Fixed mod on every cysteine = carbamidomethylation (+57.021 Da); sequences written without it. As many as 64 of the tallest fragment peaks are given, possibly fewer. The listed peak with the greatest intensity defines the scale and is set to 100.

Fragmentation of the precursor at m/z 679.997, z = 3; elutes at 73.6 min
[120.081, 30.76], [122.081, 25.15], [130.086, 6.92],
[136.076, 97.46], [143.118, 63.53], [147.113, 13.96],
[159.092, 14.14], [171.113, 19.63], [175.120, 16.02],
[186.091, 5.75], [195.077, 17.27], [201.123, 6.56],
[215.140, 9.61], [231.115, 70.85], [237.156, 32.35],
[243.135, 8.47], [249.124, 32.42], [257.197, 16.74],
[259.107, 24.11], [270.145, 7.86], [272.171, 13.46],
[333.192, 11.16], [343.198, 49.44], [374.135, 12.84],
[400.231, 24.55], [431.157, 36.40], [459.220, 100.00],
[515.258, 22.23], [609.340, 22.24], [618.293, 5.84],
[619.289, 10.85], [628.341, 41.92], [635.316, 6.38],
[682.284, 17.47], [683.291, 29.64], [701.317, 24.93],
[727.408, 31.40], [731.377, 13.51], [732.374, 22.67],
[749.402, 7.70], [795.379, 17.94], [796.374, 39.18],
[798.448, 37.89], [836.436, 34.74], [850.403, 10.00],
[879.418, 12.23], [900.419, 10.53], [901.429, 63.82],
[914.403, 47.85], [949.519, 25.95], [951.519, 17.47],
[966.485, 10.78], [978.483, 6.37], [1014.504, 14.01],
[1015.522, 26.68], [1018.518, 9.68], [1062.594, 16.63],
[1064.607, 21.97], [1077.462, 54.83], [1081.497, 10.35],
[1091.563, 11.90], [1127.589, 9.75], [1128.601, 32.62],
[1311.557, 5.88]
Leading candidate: (ac)-M(ox)NRPELDYYAVLDQPR (prob. 0.99)
Mods: acetylation on the N-terminus and oxidation on M1
Elemental formula: C89H136N24O29S
Theoretical neutral mass: 2036.9626 Da
Cleavages seen: 9 of 15
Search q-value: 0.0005
Labelled peaks: 175.120: y1; 272.171: y2; 400.231: y3; 515.258: y4; 628.341: y5; 727.408: y6; 798.448: y7; 914.403: b7; 1077.462: b8; 1311.557: b10; 249.124: y4-H2O(2+); 850.403: b7-CH4SO; 136.076: Y immonium

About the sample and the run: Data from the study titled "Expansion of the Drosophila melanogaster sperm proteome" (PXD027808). Taxonomy: Drosophila melanogaster. Conditions of this sample: strain: w1118; material: sperm from seminal vesicles; time: 7 days old; medium: cornmeal medium. For digestion, trypsin was used. Instrument = Q Exactive.